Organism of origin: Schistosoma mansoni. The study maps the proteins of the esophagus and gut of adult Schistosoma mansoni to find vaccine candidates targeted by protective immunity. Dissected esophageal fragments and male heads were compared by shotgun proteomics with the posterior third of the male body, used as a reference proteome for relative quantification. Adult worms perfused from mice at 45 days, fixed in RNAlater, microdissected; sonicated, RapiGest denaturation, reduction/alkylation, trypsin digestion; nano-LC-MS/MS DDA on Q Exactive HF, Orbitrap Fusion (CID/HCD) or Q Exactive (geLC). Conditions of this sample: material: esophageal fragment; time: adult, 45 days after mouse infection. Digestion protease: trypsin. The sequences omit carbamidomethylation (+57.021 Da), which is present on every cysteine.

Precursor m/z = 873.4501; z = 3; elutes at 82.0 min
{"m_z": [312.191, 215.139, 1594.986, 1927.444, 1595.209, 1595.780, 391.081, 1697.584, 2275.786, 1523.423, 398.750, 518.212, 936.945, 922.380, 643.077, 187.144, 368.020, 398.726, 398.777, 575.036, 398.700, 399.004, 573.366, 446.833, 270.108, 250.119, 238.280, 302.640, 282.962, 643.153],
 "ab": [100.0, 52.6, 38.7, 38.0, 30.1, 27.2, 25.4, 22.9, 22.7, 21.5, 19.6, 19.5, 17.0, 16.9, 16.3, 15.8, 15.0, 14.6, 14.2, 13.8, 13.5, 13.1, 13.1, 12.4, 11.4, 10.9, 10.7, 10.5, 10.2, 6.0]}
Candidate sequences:
1. TLLGSVSSYVVHNAYVPCIM[Oxidation]VPPV [0.60]
Observed mass: 2617.328 Da
Labelled peaks: y3 at 312.19 | b2 at 215.14 | PCIM[Oxidation] internal at 518.21 | a2 at 187.14